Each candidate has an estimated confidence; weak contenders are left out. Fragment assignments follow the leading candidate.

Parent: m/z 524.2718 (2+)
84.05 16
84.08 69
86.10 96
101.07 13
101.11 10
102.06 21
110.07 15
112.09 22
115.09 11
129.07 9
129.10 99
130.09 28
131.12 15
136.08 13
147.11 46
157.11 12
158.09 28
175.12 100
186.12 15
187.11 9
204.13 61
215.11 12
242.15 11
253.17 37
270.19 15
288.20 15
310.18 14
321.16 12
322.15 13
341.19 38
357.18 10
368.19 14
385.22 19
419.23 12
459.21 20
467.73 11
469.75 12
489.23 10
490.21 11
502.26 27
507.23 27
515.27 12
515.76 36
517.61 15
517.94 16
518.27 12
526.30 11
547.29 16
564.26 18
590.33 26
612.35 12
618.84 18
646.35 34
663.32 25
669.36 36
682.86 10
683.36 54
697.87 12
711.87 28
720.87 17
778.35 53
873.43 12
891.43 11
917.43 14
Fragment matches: 175.12 y1 +R, 564.26 y5, 663.32 y6 +V, 778.35 y7 +D, 467.73 y8(2+) +R, 270.19 b2 +IR, 385.22 b3 +D, 612.35 b5 +VQ, 873.43 b8 +CTG, 157.11 y1-H2O, 158.09 y1-NH3, 215.11 y2-NH3, 917.43 y8-NH3, 459.21 y8-NH3(2+), 253.17 b2-NH3, 368.19 b3-NH3, 515.27 p-H2O(2+), 515.76 p-NH3(2+), 84.05 imm. Q-NH3, 86.10 imm. L/I, 101.07 imm. Q, 112.09 imm. R-NH3
Sequence: IRDVQCTGR (confident, 99%)
PTMs: none
Chemical formula: C41H74N16O14S
Monoisotopic mass: 1046.5291 Da
Backbone bonds with an ion: 6 of 8
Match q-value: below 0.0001
Source protein: Phosphoribosylformylglycinamidine synthase (PFAS, O15067)
Location: 331-339
Organism: Homo sapiens
Observed mass: 1046.529 Da
Residues the ladder does not order: C6-G8

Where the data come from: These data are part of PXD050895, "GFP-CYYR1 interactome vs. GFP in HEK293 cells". Species of origin: Homo sapiens. Sample details: strain: HEK293; material: cell lysate; extract: GFP-Trap affinity pull-down. The protease used was trypsin. Mass spectrometer Q Exactive HF-X, fragmentation HCD.